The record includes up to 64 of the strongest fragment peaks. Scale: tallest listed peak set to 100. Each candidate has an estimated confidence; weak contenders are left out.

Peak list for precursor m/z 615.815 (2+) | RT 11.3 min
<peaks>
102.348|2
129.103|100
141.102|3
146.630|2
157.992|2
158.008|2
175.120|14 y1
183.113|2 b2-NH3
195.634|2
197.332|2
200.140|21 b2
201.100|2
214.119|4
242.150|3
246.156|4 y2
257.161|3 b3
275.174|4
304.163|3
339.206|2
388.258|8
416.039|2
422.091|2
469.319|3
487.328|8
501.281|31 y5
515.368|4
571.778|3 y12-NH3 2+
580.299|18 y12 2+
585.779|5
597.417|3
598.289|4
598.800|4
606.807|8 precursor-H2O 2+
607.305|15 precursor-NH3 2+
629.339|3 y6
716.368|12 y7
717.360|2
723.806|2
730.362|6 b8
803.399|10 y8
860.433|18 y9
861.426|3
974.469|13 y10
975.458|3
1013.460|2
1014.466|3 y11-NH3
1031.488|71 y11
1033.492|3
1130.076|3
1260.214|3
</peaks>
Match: AKGNGSSQPGTAR
Posterior probability: 99%
Mods: none
Elemental formula: C48H83N19O19
Precursor neutral mass: 1229.615 Da
Residues whose order the peaks leave open: P9-T11

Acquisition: Material from Homo sapiens was analysed. The sample: material: cell line; strain: TYKNU. For digestion, trypsin was used. The data were collected using HCD fragmentation.